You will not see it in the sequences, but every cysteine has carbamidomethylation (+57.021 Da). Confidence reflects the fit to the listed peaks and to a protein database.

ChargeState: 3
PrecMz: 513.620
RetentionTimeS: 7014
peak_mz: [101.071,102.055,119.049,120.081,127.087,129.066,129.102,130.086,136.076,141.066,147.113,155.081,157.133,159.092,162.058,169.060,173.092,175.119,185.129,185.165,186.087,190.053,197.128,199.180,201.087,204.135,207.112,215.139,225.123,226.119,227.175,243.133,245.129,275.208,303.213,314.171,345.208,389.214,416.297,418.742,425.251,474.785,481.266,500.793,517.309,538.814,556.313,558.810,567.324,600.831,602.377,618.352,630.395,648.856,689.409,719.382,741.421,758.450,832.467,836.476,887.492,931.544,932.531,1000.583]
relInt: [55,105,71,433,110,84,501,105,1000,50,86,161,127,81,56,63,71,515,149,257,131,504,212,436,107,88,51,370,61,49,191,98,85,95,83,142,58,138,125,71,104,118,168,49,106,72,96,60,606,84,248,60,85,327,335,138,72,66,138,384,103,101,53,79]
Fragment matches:
ion	m/z
y1 +R	175.119
y6(2+)	425.251
y7(2+) +V	474.785
y8(2+) +Q	538.814
y9(2+) +G	567.324
y10(2+) +Y	648.856
b2 +EL	243.133
y5-NH3	719.382
y6-NH3	832.467
y7-NH3	931.544
y9-NH3(2+)	558.810
b2-H2O	225.123
a1	102.055
a2	215.139
immonium Q	101.071
immonium Y	136.076
Candidate sequences:
* ELYGQVLYRLER (90%)
Molecular formula: C70H111N19O20 | Theoretical neutral mass: 1537.8253 Da | Source protein: Signal recognition particle subunit SRP72 (SRP72, O76094) | Taxon: Homo sapiens

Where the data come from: In terms of species, the sample is from Homo sapiens. Recorded for this sample: material: primary fibroblasts; treatment: untreated control; extract: nuclear protein fraction; method: LC-MS/MS Q Exactive, data-dependent, label-free. Enzymatic digestion was performed using trypsin. MS2 fragmentation method: HCD.